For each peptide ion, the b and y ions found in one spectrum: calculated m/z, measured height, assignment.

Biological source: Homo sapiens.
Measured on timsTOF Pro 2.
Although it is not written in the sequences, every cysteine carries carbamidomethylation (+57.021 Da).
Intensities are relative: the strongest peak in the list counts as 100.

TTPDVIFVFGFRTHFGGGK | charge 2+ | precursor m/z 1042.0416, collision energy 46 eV
[318.1772, 100][y4] [465.2456, 84][y5] [514.2507, 67][b5] [602.3045, 52][y6] [627.3348, 44][b6]
[774.4033, 78][b7] [859.4533, 63][y8] [1020.5400, 50][b9] [1063.5432, 48][y10] [1210.6116, 60][y11]
[1309.6801, 26][y12] [1456.7484, 34][y13] [1569.8325, 66][y14]

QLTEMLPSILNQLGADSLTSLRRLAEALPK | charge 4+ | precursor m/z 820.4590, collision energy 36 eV
[343.1976, 59][b3] [603.2807, 41][b5] [716.3647, 61][b6] [899.5127, 100][y17++] [1020.0840, 50][y19++]
[1077.1055, 26][y20++] [1126.6177, 46][b10] [1133.6475, 51][y21++] [1190.1896, 72][y22++] [1282.2319, 72][y24++]
[1368.7191, 28][b12] [1426.2710, 33][b26++]

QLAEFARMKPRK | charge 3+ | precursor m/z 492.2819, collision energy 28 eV
[443.7738, 20][y7++] [517.3080, 33][y8++] [528.3616, 20][y4] [581.8293, 25][y9++] [586.8159, 33][b10++]
[617.3479, 100][y10++] [659.4021, 16][y5] [660.3351, 20][b6] [664.8665, 31][b11++] [673.8899, 34][y11++]
[815.5032, 9][y6]

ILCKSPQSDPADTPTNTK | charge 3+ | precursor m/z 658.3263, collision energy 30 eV
[331.1794, 73][y6++] [414.2258, 46][b7++] [463.2511, 43][y4] [472.7378, 100][y9++] [515.2553, 86][b9++]
[530.2513, 42][y10++] [560.3038, 45][y5] [563.7817, 44][b10++] [602.3331, 37][b5] [656.8137, 76][b12++]
[661.3516, 70][y6] [707.3376, 52][b13++] [729.8390, 48][y14++] [776.3785, 76][y7] [793.8865, 38][y15++]
[827.4444, 39][b7] [847.4156, 35][y8] [873.9018, 84][y16++] [914.4764, 40][b8] [930.4438, 79][y17++]
[944.4683, 42][y9] [1029.5034, 35][b9] [1059.4952, 60][y10] [1126.5562, 56][b10] [1146.5273, 35][y11]

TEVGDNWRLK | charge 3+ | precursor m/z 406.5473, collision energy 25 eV
[231.0975, 100][b2] [416.2980, 18][y3] [444.7379, 83][y7++] [494.2722, 77][y8++] [602.3773, 33][y4]
[716.4202, 86][y5] [888.4686, 93][y7]

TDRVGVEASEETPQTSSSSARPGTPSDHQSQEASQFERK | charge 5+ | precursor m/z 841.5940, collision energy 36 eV
[522.7515, 48][b10++] [529.2729, 34][b5] [587.2728, 100][b11++] [628.3413, 73][b6] [637.7966, 52][b12++]
[757.3839, 54][b7] [794.4155, 66][y6] [828.4210, 22][b8] [887.9081, 55][b17++] [915.4531, 36][b9]
[966.4457, 95][y17++] [1014.9721, 24][y18++] [1044.4956, 53][b10] [1122.5538, 48][y9] [1173.5382, 29][b11]
[1209.5858, 54][y10] [1274.5859, 67][b12]

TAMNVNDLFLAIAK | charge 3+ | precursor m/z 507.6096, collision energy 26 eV
[402.2711, 49][y4] [418.1755, 36][b4] [515.3552, 100][y5] [517.2439, 34][b5] [631.2868, 38][b6]
[662.4236, 46][y6] [674.8683, 35][y12++] [746.3138, 36][b7] [775.5076, 19][y7] [859.3978, 19][b8]
[890.5346, 12][y8] [1004.5775, 22][y9] [1006.4662, 24][b9]

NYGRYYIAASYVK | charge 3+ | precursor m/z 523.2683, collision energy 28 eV
[496.2766, 60][y4] [567.3137, 46][y5] [638.3508, 100][y6] [645.8457, 66][y11++] [751.4349, 50][y7]
[817.3628, 18][b6] [930.4468, 42][b7]

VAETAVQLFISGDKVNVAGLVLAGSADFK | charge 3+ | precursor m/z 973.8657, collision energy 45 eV
[294.1812, 23][y2] [300.1554, 25][b3] [401.2031, 48][b4] [409.2082, 12][y3] [454.2478, 29][y9++]
[472.2402, 59][b5] [480.2453, 23][y4] [510.7899, 38][y10++] [539.3006, 17][y11++] [567.2773, 30][y5]
[571.3086, 100][b6] [624.2988, 54][y6] [681.3748, 20][y14++] [695.3359, 96][y7] [699.3672, 43][b7]
[730.3932, 17][b14++] [779.9274, 25][b15++] [794.9565, 22][y16++] [808.4199, 54][y8] [812.4512, 45][b8]
[836.9489, 32][b16++] [852.4700, 21][y17++] [880.9807, 34][y18++] [886.4831, 23][b17++] [907.4883, 47][y9]
[922.0016, 28][b18++] [924.4967, 41][y19++] [950.5124, 30][b19++] [959.5197, 11][b9] [981.0388, 36][y20++]
[1007.0544, 27][b20++] [1020.5724, 15][y10] [1054.5730, 32][y21++] [1056.5886, 34][b21++] [1072.6038, 18][b10]
[1077.5939, 19][y11] [1111.1150, 25][y22++] [1113.1306, 18][b22++] [1148.6310, 33][y12] [1148.6492, 36][b23++]
[1159.6357, 16][b11] [1175.1443, 80][y23++] [1177.1599, 18][b24++] [1216.6572, 24][b12] [1224.6785, 35][y24++]
[1247.6995, 5][y13] [1260.1970, 21][y25++] [1310.7208, 43][y26++] [1331.6842, 9][b13] [1361.7423, 20][y14]
[1375.2422, 23][y27++] [1410.7607, 32][y28++] [1459.7792, 10][b14] [1558.8475, 14][b15] [1672.8905, 9][b16]

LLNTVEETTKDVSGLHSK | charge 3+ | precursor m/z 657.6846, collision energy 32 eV
[227.1754, 7][b2] [341.2183, 34][b3] [371.2037, 3][y3] [442.2660, 9][b4] [484.2878, 12][y4]
[485.7694, 17][y9++] [536.2933, 12][y10++] [541.3093, 10][y5] [586.8171, 10][y11++] [628.3413, 6][y6]
[651.3384, 19][y12++] [670.3770, 10][b6] [715.8597, 16][y13++] [715.8723, 11][b13++] [727.4097, 9][y7]
[765.3939, 28][y14++] [815.9178, 19][y15++] [842.4366, 21][y8] [872.9392, 100][y16++] [929.4813, 29][y17++]
[970.5316, 10][y9] [1071.5793, 8][y10] [1172.6270, 9][y11] [1529.7805, 7][y14]

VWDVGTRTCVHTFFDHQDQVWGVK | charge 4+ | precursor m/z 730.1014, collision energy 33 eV
[286.1550, 45][b2] [401.1819, 39][b3] [480.2509, 53][y8++] [489.2820, 4][y4] [548.7803, 67][y9++]
[587.7873, 36][b10++] [588.3504, 36][y5] [606.2938, 39][y10++] [656.3168, 47][b11++] [706.8406, 48][b12++]
[716.4090, 53][y6] [753.3622, 64][y12++] [780.3748, 24][b13++] [831.4359, 100][y7] [872.4155, 62][y14++]
[911.4225, 35][b15++] [921.9497, 48][y15++] [959.4945, 30][y8] [1075.4989, 45][b9] [1130.5394, 22][y18++]
[1336.6086, 17][b22++] [1409.6614, 35][y23++]

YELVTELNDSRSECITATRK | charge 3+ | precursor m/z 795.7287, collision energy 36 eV
[293.1132, 88][b2] [406.1973, 55][b3] [505.2657, 71][b4] [654.8381, 69][y11++] [735.3560, 14][b6]
[769.3730, 73][y13++] [825.9150, 87][y14++] [890.4363, 100][y15++] [940.9601, 61][y16++] [990.4944, 46][y17++]
[1047.0364, 68][y18++] [1111.5577, 71][y19++]